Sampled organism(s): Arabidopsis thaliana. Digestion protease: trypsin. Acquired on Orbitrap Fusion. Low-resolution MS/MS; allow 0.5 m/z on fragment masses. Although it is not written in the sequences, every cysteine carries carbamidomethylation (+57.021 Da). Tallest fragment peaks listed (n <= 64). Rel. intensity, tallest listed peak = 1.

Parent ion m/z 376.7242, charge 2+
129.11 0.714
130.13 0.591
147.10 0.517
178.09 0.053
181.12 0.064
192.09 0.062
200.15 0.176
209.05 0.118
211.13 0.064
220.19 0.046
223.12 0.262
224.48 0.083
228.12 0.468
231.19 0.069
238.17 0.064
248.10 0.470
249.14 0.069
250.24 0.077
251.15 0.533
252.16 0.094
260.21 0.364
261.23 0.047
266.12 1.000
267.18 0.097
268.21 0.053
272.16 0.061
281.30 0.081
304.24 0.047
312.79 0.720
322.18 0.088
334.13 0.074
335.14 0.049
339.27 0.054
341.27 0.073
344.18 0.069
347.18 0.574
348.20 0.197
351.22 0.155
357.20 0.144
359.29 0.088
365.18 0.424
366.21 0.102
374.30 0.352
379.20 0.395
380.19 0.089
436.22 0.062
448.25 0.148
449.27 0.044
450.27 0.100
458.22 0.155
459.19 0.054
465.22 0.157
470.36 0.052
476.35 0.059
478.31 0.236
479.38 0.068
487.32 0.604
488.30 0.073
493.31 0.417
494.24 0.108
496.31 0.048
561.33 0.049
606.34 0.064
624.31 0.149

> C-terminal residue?
K (lysine).

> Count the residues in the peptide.
The peptide has 7 residues.

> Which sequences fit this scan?
GAHLNLK [probable, 95%]; GAHINLK [outside chance, 5%]
The sequence fits with Ile and with Leu.

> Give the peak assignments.
b3 266.12
y5^2 312.79
b2 129.11
y4 487.32
y1 147.10
b3-18 248.10
b5 493.31
b4 379.20
y2 260.21
y3 374.30
a5 465.22
a4 351.22
y5 624.31
y3-17 357.20
b5 iso1 494.24
b4 iso1 380.19
y4 iso1 488.30
a3 238.17
b6 606.34
y4-17 470.36

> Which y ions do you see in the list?
y1, y2, y3, y4 and y5.

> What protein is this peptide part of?
65-kDa microtubule-associated protein 1 (MAP65-1, Q9FLP0), residues 412 to 418; number of other genes with the same peptide: 8.

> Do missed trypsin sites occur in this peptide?
No site was missed.